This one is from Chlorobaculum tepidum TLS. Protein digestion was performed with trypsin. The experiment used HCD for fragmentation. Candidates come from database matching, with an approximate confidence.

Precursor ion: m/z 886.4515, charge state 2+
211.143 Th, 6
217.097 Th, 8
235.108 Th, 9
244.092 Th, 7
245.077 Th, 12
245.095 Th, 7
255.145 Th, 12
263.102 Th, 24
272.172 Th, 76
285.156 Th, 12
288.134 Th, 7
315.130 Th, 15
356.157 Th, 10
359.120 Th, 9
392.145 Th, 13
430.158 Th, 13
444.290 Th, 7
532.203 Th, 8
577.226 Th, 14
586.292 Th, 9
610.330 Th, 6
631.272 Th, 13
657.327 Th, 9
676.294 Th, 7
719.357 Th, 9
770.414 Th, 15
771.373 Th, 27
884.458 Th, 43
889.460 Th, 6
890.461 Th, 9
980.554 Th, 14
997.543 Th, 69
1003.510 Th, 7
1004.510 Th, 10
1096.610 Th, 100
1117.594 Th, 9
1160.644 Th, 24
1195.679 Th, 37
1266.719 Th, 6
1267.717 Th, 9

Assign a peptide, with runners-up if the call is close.
FDENAVVLLNAQGEPR
Estimated confidence: 99%

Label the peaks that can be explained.
235.108: a2
244.092: internal EN
245.077: internal DE
245.095: b2-18
255.145: y2-17
263.102: b2
272.172: y2
285.156: internal NAV
315.130: internal ENA
359.120: internal DEN
392.145: b3
430.158: internal DENA
577.226: b5
586.292: y5
657.327: y6
676.294: b6
771.373: y7
884.458: y8
997.543: y9
1096.610: y10
1195.679: y11
1266.719: y12
1267.717: y12 isotope